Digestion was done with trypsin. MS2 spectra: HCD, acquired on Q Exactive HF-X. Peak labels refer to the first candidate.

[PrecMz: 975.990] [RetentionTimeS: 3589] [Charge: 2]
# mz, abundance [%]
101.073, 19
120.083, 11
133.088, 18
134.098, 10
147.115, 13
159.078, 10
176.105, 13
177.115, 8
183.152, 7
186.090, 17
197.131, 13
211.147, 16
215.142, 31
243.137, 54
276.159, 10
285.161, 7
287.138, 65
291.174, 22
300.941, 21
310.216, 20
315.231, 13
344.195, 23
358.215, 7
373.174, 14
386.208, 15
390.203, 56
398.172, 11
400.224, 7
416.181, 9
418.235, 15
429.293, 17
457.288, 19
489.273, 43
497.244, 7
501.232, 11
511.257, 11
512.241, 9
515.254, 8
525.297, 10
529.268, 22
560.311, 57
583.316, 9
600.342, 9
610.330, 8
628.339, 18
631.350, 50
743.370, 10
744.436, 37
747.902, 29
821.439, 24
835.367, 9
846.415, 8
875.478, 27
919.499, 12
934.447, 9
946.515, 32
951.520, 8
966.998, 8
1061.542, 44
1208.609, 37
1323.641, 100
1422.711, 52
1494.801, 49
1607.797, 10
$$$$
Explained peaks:
mz,ion
147.115,y1+ +K
276.159,y2+ +E
390.203,y3+ +N
489.273,y4+ +V
560.311,y5+ +A
631.350,y6+ +A
744.436,y7+ +L
875.478,y8+ +M
946.515,y9+ +A
1061.542,y10+ +D
1208.609,y11+ +F
1323.641,y12+ +D
1422.711,y13+ +V
1607.797,y15+ +GQ
243.137,b2+ +LE
529.268,b5+ +TGQ
628.339,b6+ +V
743.370,b7+ +D
373.174,y3-NH3+
846.415,y16-NH3++
511.257,b5-H2O+
512.241,b5-NH3+
610.330,b6-H2O+
215.142,a2+
600.342,a6+
159.078,internal TG
186.090,internal GQ
285.161,internal GQV
287.138,internal TGQ
386.208,internal TGQV
416.181,internal ETGQ
101.073,immonium Q
120.083,immonium F
First choice: LETGQVDFDAMLAAVNEK (confidence 99%)
Mods: none
Molecular formula: C84H135N21O30S
Calculated monoisotopic mass: 1949.9404 Da
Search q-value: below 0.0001
Protein's organism: Leuconostoc gelidum
Measured neutral mass: 1949.965 Da
Order taken from the database: L1-E2, G4-Q5